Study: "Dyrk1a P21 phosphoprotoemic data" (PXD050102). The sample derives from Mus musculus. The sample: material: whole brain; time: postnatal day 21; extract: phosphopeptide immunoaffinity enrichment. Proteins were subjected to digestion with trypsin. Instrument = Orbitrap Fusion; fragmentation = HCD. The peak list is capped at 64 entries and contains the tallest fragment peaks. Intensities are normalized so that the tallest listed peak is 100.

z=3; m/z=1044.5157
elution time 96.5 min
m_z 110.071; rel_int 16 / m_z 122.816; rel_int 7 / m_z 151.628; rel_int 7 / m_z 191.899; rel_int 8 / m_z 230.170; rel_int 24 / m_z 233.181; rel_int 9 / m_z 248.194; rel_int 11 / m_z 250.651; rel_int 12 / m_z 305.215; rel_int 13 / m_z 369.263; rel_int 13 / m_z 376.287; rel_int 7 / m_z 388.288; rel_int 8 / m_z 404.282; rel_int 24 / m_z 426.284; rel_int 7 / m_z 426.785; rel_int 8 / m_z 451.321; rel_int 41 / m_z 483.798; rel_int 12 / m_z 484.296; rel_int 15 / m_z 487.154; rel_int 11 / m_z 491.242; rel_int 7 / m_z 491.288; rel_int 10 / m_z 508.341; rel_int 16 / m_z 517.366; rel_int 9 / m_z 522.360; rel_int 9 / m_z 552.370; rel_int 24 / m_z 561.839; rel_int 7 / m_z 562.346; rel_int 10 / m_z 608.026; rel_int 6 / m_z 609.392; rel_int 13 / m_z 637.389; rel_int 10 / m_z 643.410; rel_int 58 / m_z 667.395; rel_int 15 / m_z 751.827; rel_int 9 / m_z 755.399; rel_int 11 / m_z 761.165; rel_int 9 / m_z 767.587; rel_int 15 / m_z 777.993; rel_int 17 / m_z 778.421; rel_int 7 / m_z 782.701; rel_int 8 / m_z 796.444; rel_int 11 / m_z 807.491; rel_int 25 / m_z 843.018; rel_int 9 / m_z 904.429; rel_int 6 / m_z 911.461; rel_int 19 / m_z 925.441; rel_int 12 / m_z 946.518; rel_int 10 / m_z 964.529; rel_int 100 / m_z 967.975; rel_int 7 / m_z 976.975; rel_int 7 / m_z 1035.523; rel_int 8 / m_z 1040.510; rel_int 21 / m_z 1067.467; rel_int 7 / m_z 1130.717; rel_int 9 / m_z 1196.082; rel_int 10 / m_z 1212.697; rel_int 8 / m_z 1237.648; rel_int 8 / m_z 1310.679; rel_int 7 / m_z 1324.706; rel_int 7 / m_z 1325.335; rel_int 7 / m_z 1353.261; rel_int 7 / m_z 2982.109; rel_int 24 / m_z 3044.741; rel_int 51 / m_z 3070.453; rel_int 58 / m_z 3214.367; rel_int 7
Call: (tmtpro)-VLGS(ph)PPVEFHC(cam)AESSSVPEESAK(tmtpro)
Assignment confidence: 99%
Modified residues: a TMTpro tag on the N-terminus, phosphorylation on S4, carbamidomethylation on C11 and a TMTpro tag on K23
Elemental formula: C121[13C]14H214N29[15N]4O47PS
Error: +2.3 ppm
Backbone bonds with an ion: 9 of 22
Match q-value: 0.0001
Source protein: Ubiquitin carboxyl-terminal hydrolase 38 (Usp38, Q8BW70)
Location: 677-699
Order not shown by the fragments: G3-S4, P5-F9, H10-E13, S14-V17, P18-E20
Ions assigned:
451.321	y1
522.360	y2
609.392	y3
964.529	y6
1324.706	y10
1196.082	y19 2+
404.282	b1
517.366	b2
1310.679	b9
904.429	b13 2+
946.518	y6-H2O
643.410	b4-H3PO4
1212.697	b9-H3PO4
755.399	b11-H3PO4 2+
1035.523	b17-H3PO4 2+
376.287	a1
110.071	immonium H
305.215	cleaved tag